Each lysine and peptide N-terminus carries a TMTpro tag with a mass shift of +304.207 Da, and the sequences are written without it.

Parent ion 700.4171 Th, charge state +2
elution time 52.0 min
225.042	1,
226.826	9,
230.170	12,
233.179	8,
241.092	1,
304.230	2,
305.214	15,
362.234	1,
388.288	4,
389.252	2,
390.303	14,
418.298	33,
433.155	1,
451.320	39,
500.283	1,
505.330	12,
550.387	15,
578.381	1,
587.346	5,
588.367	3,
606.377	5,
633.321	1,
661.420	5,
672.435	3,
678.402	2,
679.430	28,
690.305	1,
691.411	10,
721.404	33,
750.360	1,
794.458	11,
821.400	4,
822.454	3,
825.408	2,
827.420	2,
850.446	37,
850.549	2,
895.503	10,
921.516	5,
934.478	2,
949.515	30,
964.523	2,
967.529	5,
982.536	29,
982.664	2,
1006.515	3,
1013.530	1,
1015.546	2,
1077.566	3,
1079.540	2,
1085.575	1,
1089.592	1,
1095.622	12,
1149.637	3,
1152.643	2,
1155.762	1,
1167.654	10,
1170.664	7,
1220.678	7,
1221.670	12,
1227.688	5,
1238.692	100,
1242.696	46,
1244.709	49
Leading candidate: LSTDEVK
Certainty: almost certain
Molecular formula: C49[13C]14H108N10[15N]4O20
Error: -1.4 ppm
Share of listed intensity explained: 50%
Measured neutral mass: 1398.820 Da
Matched peaks:
  305.214 intact tag
  390.303 a1
  418.298 b1
  433.155 internal-STDE
  451.320 y1
  505.330 b2
  550.387 y2
  578.381 a3
  588.367 b3-18
  606.377 b3
  661.420 y3-18
  679.430 y3
  691.411 prec-18^2
  721.404 b4
  794.458 y4
  822.454 a5
  850.446 b5
  895.503 y5
  921.516 a6
  949.515 b6
  964.523 y6-18
  982.536 y6

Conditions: Peptides were produced with trypsin as the protease. The instrument was Orbitrap Fusion Lumos.